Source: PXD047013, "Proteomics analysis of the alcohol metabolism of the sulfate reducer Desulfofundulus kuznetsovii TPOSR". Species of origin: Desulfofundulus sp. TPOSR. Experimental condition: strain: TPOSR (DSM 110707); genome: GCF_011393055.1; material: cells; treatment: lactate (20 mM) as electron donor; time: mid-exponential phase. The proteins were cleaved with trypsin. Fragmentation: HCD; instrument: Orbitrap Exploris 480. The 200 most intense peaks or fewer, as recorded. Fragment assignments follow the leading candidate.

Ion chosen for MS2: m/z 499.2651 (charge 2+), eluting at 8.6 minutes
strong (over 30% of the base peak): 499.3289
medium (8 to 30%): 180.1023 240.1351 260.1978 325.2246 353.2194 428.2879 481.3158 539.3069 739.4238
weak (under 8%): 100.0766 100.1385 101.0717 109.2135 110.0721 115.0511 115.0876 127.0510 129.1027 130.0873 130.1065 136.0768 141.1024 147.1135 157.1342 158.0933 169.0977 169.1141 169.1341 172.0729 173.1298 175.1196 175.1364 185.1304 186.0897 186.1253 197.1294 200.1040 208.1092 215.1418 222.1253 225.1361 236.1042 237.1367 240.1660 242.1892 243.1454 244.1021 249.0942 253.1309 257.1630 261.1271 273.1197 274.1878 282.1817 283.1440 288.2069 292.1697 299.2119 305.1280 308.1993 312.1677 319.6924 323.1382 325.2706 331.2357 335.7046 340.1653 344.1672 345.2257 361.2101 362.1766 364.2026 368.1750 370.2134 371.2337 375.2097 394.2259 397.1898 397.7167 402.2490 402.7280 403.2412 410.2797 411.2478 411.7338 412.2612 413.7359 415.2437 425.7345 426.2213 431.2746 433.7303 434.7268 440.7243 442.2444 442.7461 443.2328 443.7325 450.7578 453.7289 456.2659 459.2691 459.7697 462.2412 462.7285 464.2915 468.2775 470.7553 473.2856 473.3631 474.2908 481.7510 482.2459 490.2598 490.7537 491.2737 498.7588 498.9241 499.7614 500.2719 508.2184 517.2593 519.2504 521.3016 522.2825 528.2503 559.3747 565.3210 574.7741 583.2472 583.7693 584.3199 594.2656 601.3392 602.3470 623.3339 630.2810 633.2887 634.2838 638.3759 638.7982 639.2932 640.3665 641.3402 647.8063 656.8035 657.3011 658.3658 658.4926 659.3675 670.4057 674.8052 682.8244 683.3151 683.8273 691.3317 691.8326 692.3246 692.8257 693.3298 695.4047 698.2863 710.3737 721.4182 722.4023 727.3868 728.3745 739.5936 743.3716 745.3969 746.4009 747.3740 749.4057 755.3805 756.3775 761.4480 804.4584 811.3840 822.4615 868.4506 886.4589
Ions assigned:
175.1196  y1
274.1878  y2
345.2257  y3
402.2490  y4
473.2856  y5
601.3392  y6
658.3658  y7
727.3868  y8
364.2026  y8 2+
413.7359  y9 2+
442.2444  y10 2+
470.7553  y11 2+
115.0511  b2
172.0729  b3
340.1653  b5
397.1898  b6
158.0933  y1-NH3
257.1630  y2-NH3
456.2659  y5-NH3
584.3199  y6-NH3
641.3402  y7-NH3
710.3737  y8-NH3
433.7303  y10-NH3 2+
462.2412  y11-NH3 2+
253.1309  b4-H2O
508.2184  b7-NH3
312.1677  a5
490.2598  parent-H2O 2+
490.7537  parent-NH3 2+
101.0717  Q immonium
442.7461  y10 2+ iso1
474.2908  y5 iso1
602.3470  y6 iso1
659.3675  y7 iso1
ID: GGGVS[Dehydrated]GQAGAVR
Posterior probability: 85%
Modifications: dehydration on S5; Chemical formula: C40H68N16O14; Monoisotopic mass: 996.5101 Da; Cleavages seen: 11 of 11; Protein match: Small ribosomal subunit protein uS9 (rpsI, A0A1M6GB14); Position in protein: 69-80; Neutral mass: 996.516 Da